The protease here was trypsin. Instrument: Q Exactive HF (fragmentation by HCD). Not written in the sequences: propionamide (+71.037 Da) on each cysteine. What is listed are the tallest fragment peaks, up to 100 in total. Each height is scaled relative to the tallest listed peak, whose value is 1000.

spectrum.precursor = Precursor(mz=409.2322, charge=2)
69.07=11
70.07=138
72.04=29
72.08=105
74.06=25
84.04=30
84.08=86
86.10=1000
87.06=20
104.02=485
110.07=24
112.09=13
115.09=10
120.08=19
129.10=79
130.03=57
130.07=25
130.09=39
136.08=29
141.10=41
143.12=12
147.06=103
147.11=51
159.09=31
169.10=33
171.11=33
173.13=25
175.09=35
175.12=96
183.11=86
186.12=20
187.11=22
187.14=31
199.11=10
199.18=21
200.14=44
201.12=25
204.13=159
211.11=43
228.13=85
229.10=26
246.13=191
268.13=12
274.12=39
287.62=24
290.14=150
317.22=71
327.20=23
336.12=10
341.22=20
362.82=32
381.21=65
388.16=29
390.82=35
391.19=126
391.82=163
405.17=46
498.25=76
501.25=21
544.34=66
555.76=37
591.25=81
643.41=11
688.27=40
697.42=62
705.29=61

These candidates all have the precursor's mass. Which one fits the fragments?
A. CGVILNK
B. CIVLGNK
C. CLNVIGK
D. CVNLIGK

D - CVNLIGK. Counting the matched b and y ions gives 2 for A, 2 for B, 5 for C and 8 for D.

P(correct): 99%
Peak annotations:
ion	m/z
immonium L/I	86.10
a2	246.13
y2	204.13
immonium V	72.08
a1	147.06
immonium K-NH3	84.08
internal NL	228.13
y1-H2O	129.10
y3	317.22
y5	544.34
y1	147.11
internal NL-CO	200.14
b2	274.12
y1-NH3	130.09
internal IG	171.11
b3	388.16
internal VNL	327.20
y2-NH3	187.11
b4	501.25
internal NLI	341.22
y2-H2O	186.12
immonium N	87.06
internal IG-CO	143.12
y6	643.41